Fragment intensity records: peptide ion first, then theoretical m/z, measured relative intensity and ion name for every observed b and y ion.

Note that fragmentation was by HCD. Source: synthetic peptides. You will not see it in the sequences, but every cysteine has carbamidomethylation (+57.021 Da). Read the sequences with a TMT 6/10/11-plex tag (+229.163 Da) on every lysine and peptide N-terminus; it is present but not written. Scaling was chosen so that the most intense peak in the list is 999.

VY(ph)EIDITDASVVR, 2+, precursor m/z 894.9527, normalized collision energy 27
175.119 / 320 y1
274.187 / 60 y2
329.239 / 220 b1
373.256 / 50 y3
531.325 / 999 y5
572.268 / 110 b2
701.311 / 210 b3
747.400 / 150 y7
814.395 / 80 b4
860.484 / 669 y8
929.422 / 619 b5
975.511 / 120 y9
1042.506 / 150 b6
1258.581 / 519 b8
1329.618 / 70 b9
1460.667 / 90 y12
1614.786 / 110 b12

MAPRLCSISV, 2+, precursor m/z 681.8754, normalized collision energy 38
118.086 / 230 y1
205.118 / 609 y2
361.211 / 839 b1
432.248 / 999 b2
479.762 / 310 b6²⁺
523.278 / 619 b7²⁺
579.820 / 470 b8²⁺
623.336 / 799 b9²⁺
931.503 / 579 y8
1002.540 / 490 y9

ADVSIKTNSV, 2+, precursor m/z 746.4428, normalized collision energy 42
301.207 / 220 b1
416.234 / 999 b2
515.303 / 240 b3
536.842 / 120 b6²⁺
587.366 / 60 b7²⁺
602.335 / 629 b4
644.387 / 120 b8²⁺
687.903 / 50 b9²⁺
715.419 / 290 b5
777.467 / 230 y5
890.551 / 70 y6
977.583 / 130 y7
1076.651 / 100 y8

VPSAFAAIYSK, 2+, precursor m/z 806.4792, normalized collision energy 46
329.239 / 999 b1
376.276 / 330 y1
426.291 / 30 b2
463.308 / 430 y2
513.323 / 140 b3
584.361 / 200 b4
626.371 / 460 y3
731.429 / 170 b5
739.455 / 160 y4
802.466 / 170 b6
810.492 / 120 y5
873.503 / 120 b7
881.529 / 70 y6
986.587 / 20 b8
1028.598 / 30 y7
1099.635 / 20 y8
1283.720 / 30 y10

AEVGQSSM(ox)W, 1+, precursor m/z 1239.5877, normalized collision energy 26
301.207 / 140 b1
352.133 / 50 y2
430.250 / 549 b2
439.165 / 40 y3
526.197 / 40 y4
529.318 / 869 b3
586.340 / 360 b4
654.255 / 30 y5
711.277 / 80 y6
714.398 / 999 b5
801.430 / 779 b6
810.345 / 110 y7
888.462 / 789 b7
939.388 / 90 y8
1035.498 / 689 b8

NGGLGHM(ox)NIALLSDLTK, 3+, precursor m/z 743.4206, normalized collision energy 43
344.213 / 70 b1
376.276 / 350 y1
383.214 / 999 b6²⁺
401.235 / 40 b2
456.732 / 519 b7²⁺
458.256 / 190 b3
477.323 / 320 y2
513.753 / 669 b8²⁺
570.295 / 170 b9²⁺
571.340 / 240 b4
590.407 / 320 y3
605.814 / 100 b10²⁺
628.362 / 859 b5
705.434 / 110 y4
765.421 / 170 b6
792.466 / 240 y5
905.551 / 130 y6
1018.635 / 60 y7
1089.672 / 70 y8
1202.756 / 10 y9

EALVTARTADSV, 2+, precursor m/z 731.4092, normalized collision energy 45
118.086 / 50 y1
205.118 / 130 y2
320.145 / 20 y3
359.213 / 759 b1
430.250 / 779 b2
485.798 / 90 b7²⁺
492.230 / 10 y5
536.322 / 20 b8²⁺
543.334 / 999 b3
571.840 / 30 b9²⁺
629.354 / 200 b10²⁺
642.402 / 589 b4
648.331 / 30 y6
672.870 / 20 b11²⁺
719.368 / 30 y7
743.450 / 250 b5
814.487 / 80 b6
820.416 / 70 y8
919.484 / 40 y9
1032.568 / 40 y10
1103.605 / 140 y11

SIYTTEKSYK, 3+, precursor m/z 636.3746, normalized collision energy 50
317.202 / 999 b1
376.276 / 340 y1
430.286 / 480 b2
539.339 / 150 y2
593.350 / 250 b3
626.371 / 230 y3
694.397 / 120 b4
795.445 / 90 b5
924.488 / 50 b6